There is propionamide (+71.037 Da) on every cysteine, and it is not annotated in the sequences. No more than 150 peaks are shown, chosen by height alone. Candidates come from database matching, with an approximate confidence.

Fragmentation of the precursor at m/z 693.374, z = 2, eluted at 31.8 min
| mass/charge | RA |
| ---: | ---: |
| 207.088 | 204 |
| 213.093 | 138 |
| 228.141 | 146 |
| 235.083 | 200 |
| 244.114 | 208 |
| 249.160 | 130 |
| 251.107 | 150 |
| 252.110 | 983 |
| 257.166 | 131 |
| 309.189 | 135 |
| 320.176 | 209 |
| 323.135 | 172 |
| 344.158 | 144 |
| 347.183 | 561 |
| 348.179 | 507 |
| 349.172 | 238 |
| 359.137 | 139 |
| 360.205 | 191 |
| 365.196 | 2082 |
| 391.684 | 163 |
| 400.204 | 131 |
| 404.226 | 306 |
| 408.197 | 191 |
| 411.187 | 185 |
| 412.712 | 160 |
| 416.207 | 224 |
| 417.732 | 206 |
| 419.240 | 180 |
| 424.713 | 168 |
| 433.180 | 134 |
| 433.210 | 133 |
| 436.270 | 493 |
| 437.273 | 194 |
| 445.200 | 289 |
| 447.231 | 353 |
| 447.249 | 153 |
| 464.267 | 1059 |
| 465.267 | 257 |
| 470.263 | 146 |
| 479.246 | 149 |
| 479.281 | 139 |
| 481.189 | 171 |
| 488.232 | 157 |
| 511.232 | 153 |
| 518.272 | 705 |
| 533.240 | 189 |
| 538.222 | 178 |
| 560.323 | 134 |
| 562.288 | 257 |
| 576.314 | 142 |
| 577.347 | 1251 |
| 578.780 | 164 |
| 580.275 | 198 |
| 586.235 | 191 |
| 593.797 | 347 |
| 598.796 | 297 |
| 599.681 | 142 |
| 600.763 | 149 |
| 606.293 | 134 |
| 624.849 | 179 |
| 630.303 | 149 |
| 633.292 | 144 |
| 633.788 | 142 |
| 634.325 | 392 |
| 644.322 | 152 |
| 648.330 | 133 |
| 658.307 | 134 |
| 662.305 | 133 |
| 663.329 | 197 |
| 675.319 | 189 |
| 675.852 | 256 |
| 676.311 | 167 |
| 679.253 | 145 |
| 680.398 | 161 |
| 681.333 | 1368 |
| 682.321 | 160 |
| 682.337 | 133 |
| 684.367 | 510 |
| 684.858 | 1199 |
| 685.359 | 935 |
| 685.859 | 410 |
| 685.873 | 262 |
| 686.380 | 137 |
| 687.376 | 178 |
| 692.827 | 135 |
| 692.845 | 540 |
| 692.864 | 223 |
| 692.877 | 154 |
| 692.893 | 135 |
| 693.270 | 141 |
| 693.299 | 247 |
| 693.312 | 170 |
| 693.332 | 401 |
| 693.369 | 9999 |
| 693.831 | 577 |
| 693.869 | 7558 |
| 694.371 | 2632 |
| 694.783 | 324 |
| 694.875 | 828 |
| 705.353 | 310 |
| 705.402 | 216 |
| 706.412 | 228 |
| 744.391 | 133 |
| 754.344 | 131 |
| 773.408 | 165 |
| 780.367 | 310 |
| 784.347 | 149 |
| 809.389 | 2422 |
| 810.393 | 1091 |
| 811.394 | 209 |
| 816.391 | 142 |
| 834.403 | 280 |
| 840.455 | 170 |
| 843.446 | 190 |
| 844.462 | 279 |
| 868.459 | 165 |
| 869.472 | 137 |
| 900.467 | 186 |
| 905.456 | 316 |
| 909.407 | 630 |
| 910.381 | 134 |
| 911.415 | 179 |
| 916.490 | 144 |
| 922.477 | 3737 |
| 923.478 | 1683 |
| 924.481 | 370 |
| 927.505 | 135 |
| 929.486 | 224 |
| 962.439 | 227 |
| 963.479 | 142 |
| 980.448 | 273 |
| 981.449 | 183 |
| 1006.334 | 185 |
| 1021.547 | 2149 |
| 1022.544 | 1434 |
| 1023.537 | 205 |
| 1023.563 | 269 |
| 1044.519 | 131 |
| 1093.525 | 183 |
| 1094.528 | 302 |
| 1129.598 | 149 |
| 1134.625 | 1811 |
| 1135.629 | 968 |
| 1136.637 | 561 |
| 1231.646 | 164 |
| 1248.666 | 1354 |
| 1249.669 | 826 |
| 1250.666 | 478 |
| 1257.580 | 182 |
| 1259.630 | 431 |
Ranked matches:
1. HNLVIQYASQGR, probability 99%
Elemental formula: C60H96N20O18
Monoisotopic mass: 1384.7211 Da
Share of listed intensity explained: 72%
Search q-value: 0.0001
Neutral mass: 1384.733 Da
Cleavage: one end was not made by the enzyme
Labelled peaks: 235.08 b2-NH3+ | 252.11 b2+ | 344.16 internal ASQG | 347.18 b3-H2O+ | 360.21 y3+ | 365.20 b3+ | 436.27 a4+ | 437.27 a4+ isotope | 447.23 y4+ | 464.27 b4+ | 465.27 b4+ isotope | 470.26 b8++ | 518.27 y5+ | 560.32 b5-NH3+ | 577.35 b5+ | 624.85 y11++ | 663.33 y6-H2O+ | 681.33 y6+ | 682.34 y6+ isotope | 684.37 precursor-H2O++ | 684.86 precursor-NH3++ | 685.36 precursor-NH3++ isotope | 685.86 precursor-NH3++ 2nd isotope | 693.37 precursor++ | 693.87 precursor++ isotope | 694.37 precursor++ 2nd isotope | 694.88 precursor++ 3rd isotope | 705.40 b6+ | 809.39 y7+ | 810.39 y7+ isotope | 811.39 y7+ 2nd isotope | 868.46 b7+ | 905.46 y8-NH3+ | 922.48 y8+ | 923.48 y8+ isotope | 924.48 y8+ 2nd isotope | 1021.55 y9+ | 1022.54 y9+ isotope | 1134.63 y10+ | 1135.63 y10+ isotope | 1136.64 y10+ 2nd isotope | 1231.65 y11-NH3+ | 1248.67 y11+ | 1249.67 y11+ isotope | 1250.67 y11+ 2nd isotope

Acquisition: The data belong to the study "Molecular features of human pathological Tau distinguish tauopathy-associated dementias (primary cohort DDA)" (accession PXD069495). The sample was obtained from Homo sapiens. Experimental condition: material: cerebral cortex; clinical group: Alzheimer disease; extract: sarkosyl-insoluble fraction. Enzymatic digestion was performed using trypsin. Spectra were acquired on timsTOF Pro.